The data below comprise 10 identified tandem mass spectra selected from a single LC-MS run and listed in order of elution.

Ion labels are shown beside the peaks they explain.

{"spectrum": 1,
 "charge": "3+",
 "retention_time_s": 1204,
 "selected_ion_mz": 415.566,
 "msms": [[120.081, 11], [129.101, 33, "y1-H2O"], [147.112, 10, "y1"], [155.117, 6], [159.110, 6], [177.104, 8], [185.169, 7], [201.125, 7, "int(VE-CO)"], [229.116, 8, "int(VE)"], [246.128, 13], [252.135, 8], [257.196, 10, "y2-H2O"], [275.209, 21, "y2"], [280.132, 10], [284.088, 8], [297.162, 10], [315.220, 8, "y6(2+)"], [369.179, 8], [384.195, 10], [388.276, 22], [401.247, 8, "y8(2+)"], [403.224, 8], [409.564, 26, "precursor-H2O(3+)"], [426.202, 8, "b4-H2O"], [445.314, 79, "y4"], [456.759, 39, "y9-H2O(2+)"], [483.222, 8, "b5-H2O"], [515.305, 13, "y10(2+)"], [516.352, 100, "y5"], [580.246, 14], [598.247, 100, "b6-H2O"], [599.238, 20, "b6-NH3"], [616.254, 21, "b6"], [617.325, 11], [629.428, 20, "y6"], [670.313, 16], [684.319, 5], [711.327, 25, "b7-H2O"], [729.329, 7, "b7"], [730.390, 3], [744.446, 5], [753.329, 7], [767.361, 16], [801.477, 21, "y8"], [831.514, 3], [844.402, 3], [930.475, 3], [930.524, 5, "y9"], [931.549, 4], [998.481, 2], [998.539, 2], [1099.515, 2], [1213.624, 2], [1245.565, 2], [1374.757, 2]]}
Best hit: QSVEGDIAGLKK
Estimated probability: 99%

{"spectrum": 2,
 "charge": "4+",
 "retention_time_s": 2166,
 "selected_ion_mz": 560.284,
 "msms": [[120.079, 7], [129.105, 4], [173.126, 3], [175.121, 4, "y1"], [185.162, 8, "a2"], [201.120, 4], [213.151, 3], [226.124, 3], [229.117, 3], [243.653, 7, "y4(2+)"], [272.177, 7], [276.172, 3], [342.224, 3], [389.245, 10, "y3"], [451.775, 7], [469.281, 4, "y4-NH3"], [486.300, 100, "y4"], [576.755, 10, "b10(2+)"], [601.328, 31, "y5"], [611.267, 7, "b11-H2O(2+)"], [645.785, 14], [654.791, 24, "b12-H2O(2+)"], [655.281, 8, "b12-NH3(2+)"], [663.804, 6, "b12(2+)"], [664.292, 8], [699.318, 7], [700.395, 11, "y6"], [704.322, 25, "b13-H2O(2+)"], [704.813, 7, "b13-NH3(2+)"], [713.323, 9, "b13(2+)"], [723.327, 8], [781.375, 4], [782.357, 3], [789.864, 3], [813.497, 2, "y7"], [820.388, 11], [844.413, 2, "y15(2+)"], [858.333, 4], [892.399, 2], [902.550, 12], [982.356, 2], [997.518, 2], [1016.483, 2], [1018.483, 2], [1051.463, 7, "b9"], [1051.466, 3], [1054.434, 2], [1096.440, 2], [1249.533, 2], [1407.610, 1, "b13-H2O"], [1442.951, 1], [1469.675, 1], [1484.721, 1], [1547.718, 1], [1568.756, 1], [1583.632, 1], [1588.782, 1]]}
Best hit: LVNSHSM(+15.99)HETSSVLVDPLTR
Estimated probability: 99%

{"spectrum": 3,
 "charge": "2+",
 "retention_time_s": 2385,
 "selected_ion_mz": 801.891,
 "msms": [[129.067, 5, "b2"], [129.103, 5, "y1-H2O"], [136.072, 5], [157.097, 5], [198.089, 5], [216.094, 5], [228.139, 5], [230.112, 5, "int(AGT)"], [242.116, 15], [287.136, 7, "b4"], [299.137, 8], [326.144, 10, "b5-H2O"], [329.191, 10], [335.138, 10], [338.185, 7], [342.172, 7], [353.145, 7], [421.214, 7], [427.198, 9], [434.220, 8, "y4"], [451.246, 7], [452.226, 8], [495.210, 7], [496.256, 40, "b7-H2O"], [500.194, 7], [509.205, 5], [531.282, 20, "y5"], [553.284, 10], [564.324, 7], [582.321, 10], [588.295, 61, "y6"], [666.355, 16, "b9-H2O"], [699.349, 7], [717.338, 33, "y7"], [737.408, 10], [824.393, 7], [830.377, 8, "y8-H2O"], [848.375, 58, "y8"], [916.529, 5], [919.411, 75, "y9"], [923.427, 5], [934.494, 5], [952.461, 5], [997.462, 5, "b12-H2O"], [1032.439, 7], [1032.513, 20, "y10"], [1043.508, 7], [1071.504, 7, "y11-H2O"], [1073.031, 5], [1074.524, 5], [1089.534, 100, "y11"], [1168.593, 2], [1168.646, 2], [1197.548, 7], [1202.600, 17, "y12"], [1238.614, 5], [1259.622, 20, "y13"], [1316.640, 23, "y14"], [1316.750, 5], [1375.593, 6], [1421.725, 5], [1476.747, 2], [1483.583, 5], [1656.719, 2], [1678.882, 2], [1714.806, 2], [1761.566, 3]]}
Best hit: GAGTGGLGLAMEGPSEAK
Estimated probability: 99%

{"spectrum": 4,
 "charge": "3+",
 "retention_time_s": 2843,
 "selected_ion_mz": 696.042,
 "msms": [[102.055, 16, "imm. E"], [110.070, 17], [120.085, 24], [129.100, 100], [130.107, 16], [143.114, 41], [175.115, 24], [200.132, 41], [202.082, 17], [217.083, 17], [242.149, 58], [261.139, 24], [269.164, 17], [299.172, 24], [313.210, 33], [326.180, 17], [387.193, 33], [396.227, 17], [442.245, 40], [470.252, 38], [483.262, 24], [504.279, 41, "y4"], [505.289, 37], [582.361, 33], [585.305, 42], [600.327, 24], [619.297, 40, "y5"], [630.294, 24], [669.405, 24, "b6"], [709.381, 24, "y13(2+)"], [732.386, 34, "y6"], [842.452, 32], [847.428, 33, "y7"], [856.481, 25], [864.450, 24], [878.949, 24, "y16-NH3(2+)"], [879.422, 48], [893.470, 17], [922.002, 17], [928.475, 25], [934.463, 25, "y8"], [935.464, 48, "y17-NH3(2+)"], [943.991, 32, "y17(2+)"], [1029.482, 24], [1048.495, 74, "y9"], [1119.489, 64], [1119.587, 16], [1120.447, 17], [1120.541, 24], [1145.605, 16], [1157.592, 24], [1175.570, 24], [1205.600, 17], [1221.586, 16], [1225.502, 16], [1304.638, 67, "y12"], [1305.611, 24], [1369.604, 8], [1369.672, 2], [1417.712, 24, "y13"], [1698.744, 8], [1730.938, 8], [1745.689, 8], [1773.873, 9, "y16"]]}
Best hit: AKLQIDLGKANSDLDEVTR
Estimated probability: 99%

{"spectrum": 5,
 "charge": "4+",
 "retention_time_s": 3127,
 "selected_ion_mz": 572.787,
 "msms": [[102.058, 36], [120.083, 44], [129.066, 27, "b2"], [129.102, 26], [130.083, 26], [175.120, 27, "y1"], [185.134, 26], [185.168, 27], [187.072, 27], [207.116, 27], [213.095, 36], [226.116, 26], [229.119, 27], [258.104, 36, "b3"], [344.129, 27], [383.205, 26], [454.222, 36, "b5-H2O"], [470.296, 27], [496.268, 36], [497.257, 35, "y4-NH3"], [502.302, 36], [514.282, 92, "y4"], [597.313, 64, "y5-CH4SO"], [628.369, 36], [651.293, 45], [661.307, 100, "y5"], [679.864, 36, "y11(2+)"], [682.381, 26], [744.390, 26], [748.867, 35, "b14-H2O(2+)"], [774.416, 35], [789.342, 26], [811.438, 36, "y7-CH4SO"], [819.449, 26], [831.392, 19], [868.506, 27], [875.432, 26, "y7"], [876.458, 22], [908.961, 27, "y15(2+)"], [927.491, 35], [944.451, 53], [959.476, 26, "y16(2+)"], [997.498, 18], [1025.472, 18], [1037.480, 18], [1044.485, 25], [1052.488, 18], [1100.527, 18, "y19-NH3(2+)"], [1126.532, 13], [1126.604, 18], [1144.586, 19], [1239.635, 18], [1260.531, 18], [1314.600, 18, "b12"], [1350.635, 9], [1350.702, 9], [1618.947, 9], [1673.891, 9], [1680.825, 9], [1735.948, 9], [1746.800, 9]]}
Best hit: AGELTDDEVERVVTIM(+15.99)QNPR
Estimated probability: 99%

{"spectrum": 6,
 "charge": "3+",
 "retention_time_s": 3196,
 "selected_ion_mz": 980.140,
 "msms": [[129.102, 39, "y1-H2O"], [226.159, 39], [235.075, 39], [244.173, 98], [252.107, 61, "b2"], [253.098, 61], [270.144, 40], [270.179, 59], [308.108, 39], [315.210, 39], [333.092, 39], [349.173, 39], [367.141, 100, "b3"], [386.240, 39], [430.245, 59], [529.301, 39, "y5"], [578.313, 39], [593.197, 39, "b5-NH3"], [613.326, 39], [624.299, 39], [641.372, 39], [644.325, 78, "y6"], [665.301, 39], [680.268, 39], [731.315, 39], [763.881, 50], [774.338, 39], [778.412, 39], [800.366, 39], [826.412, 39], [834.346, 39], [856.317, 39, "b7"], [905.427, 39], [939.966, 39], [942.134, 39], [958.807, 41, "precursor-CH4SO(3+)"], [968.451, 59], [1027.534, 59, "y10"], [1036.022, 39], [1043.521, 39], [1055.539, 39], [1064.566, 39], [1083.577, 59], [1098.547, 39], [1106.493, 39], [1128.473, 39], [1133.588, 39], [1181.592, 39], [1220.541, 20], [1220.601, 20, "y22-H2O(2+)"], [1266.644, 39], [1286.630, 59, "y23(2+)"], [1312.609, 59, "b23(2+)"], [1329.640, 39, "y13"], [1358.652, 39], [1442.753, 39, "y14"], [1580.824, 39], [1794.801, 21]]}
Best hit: NHDNEVM(+15.99)ELRNQISQSGVQVDVDAPK
Estimated probability: 90%

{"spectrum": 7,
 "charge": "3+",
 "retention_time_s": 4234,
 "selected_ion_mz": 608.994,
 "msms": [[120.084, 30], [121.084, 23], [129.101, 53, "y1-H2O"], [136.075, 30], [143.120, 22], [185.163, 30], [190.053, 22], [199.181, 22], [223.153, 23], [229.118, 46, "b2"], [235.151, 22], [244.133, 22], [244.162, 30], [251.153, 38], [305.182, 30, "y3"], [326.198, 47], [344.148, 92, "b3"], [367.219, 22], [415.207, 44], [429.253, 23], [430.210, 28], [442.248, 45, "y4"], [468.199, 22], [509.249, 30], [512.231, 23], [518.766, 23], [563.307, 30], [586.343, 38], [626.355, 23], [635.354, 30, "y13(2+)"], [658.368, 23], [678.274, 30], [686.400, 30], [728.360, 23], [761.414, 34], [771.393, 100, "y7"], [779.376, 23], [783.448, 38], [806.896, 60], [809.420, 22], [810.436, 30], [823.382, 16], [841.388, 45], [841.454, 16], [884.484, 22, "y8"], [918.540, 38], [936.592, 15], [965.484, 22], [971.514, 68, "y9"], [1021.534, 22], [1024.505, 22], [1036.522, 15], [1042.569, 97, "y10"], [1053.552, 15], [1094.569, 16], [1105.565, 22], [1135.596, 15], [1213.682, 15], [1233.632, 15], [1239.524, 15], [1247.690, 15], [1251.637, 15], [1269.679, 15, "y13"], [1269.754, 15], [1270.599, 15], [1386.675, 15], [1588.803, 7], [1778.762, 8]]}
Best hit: IDDLVGGLASLSELHASK
Estimated probability: 99%

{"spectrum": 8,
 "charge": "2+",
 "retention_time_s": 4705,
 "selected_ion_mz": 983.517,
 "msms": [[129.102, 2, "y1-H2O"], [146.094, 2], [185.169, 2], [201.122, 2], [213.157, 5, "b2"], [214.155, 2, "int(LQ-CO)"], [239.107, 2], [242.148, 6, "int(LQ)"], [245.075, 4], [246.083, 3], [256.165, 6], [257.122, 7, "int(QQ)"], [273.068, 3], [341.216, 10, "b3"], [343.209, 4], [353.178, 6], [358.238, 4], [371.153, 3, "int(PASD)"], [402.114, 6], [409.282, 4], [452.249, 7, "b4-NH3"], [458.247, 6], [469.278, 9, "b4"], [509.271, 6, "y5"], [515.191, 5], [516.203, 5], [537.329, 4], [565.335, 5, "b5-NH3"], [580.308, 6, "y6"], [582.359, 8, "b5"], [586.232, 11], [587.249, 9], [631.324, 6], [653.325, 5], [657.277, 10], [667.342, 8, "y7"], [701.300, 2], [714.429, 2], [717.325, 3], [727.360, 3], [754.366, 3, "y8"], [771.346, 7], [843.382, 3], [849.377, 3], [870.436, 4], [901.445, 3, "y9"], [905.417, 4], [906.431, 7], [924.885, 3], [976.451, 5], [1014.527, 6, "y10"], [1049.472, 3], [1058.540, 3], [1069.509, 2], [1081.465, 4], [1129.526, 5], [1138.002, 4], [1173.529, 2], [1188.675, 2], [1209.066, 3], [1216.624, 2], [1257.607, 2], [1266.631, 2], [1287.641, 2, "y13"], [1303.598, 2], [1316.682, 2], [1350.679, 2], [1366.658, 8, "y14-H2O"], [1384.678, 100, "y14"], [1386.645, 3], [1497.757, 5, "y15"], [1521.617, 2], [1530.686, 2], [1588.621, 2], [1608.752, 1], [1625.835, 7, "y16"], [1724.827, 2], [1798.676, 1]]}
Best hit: VLQQIPASDLFSSAAFGSK
Estimated probability: 99%

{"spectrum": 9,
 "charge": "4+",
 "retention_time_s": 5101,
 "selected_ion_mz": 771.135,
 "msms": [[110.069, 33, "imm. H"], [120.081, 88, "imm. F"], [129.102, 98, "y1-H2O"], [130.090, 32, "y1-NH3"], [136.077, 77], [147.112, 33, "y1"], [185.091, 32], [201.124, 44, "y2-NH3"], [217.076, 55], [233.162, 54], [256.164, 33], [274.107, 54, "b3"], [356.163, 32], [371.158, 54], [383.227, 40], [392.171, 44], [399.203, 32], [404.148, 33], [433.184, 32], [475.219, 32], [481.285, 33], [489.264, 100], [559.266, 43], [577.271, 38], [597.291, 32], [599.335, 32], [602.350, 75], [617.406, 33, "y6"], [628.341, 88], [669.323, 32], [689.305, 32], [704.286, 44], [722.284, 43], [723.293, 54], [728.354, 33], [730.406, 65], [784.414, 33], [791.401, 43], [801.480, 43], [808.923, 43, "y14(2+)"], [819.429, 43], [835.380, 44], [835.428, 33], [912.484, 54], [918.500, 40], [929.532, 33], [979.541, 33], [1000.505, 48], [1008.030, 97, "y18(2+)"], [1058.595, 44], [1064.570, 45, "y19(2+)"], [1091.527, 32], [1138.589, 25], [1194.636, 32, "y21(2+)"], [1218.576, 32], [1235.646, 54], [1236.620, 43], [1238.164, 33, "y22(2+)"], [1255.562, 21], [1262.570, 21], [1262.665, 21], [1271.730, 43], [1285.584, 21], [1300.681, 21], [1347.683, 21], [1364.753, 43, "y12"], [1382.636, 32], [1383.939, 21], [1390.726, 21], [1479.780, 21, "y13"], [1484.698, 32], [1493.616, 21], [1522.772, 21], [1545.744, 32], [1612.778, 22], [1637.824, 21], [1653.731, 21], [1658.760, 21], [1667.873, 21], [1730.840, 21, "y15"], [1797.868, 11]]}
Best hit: TDGEGFSLFLGNLNHDKDFDEIKSAIAK
Estimated probability: 90%

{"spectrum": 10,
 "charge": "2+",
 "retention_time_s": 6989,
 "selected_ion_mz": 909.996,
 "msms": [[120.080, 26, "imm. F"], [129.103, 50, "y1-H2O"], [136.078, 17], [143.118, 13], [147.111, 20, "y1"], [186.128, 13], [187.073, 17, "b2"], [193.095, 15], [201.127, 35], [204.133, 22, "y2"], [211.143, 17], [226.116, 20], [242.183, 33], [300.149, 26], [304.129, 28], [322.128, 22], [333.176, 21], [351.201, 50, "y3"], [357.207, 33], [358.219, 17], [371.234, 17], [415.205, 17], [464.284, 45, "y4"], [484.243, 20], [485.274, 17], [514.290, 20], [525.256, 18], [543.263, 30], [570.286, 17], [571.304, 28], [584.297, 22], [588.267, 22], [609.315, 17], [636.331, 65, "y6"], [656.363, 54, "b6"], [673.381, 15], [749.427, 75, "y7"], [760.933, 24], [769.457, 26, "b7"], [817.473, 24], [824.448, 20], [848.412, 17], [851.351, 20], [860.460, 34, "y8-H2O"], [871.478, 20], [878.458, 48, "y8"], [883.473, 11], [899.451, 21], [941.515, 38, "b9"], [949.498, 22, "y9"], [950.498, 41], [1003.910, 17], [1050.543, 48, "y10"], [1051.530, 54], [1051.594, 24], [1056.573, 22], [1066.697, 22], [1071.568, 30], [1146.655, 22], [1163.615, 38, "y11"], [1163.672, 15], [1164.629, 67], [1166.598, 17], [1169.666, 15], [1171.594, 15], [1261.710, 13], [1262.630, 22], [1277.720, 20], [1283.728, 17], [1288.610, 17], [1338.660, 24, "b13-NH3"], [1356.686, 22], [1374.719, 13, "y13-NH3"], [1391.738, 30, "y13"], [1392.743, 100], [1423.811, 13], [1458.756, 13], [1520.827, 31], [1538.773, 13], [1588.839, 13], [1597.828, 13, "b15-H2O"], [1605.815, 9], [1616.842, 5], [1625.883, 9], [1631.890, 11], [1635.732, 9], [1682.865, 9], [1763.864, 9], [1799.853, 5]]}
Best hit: GELKDLLTAELGDIFGK
Estimated probability: 99%

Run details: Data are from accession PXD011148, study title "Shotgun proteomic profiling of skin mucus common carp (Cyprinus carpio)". The sample is from Cyprinus carpio. The study examines how common carp skin mucus proteins change after exposure to the ciliate parasite Ichthyophthirius multifiliis. Fish were exposed by cohabitation with naturally infected gourami, and their skin mucus was sampled at 1 and 9 days post-exposure, alongside non-exposed controls (3 fish per group). Protease for the digest: trypsin. Mass spectrometer used: TripleTOF 5600.